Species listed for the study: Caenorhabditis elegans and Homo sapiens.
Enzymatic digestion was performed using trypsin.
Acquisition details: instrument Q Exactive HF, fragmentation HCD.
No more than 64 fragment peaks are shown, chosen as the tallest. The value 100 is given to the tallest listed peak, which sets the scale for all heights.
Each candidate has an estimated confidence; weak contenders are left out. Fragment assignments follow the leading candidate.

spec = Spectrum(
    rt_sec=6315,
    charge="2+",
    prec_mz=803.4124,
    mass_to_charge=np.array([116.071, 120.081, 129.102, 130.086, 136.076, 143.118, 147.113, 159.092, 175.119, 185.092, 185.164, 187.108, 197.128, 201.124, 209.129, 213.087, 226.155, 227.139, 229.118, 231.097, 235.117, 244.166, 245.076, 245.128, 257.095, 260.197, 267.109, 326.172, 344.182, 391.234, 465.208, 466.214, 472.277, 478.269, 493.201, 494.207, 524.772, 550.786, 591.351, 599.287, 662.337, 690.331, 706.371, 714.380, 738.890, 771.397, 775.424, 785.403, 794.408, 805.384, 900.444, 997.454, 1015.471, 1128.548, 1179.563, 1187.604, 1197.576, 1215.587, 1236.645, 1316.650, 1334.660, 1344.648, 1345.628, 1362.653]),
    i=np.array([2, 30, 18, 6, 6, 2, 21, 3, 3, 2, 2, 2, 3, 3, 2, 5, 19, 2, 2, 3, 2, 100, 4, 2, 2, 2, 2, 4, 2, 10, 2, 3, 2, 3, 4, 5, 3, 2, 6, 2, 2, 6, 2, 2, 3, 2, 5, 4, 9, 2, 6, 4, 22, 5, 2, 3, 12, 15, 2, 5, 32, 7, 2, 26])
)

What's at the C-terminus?
K (lysine).

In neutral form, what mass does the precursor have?
1604.810 Da, the result of (m/z minus 1.00728) times 2.

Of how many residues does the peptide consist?
14 residues.

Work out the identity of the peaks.
120.081 -> immonium F, 129.102 -> y1-18, 130.086 -> y1-17, 147.113 -> y1, 201.124 -> LS internal, 213.087 -> b2-18, 226.155 -> y2-18, 227.139 -> y2-17, 229.118 -> DL internal, 231.097 -> b2, 244.166 -> y2, 245.128 -> FP internal, 326.172 -> b3-18, 344.182 -> b3, 391.234 -> y3, 478.269 -> y4, 524.772 -> y9^2, 591.351 -> y5, 599.287 -> b11-18^2, 706.371 -> y6, 714.380 -> b6, 738.890 -> y13^2, 794.408 -> precursor-18^2, 900.444 -> b8, 997.454 -> b9-18, 1015.471 -> b9, 1128.548 -> b10, 1197.576 -> b11-18, 1215.587 -> b11, 1334.660 -> a12, 1344.648 -> b12-18, 1345.628 -> b12-17, 1362.653 -> b12

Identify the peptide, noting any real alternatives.
1) ETLVDRADDLSFPK | 99%